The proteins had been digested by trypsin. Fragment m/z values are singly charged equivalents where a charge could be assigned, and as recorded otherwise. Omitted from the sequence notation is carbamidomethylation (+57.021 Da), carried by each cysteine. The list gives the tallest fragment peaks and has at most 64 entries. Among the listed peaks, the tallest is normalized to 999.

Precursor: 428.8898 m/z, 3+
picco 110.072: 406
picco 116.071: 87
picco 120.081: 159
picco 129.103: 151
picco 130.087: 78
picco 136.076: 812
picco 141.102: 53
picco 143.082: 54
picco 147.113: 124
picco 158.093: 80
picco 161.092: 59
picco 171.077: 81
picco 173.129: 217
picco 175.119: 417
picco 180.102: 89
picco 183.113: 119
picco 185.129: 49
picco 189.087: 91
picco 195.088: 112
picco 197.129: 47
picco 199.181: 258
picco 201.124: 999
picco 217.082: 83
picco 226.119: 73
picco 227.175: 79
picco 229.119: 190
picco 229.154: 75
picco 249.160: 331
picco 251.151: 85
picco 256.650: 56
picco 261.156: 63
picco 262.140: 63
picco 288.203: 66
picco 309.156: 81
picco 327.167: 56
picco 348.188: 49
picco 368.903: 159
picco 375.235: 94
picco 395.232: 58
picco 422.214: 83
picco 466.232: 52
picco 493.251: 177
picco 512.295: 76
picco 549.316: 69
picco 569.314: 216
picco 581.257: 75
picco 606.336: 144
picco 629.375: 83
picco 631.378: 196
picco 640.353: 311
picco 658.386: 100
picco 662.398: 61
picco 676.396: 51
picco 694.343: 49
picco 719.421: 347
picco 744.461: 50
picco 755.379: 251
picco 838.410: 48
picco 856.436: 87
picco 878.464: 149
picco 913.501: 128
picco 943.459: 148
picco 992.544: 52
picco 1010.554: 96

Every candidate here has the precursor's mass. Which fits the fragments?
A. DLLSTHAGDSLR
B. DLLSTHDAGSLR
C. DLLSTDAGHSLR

C, namely DLLSTDAGHSLR. Totals of matched b and y ions: 7 for A, 7 for B and 11 for C.

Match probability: 99%
Ions assigned:
y1: 175.119
y2: 288.203
y3: 375.235
y4: 512.295
y4^2+: 256.650
y5: 569.314
y6: 640.353
y7: 755.379
y8: 856.436
y9: 943.459
b2: 229.119
y1-17: 158.093
y8-18: 838.410
a2: 201.124
imm H: 110.072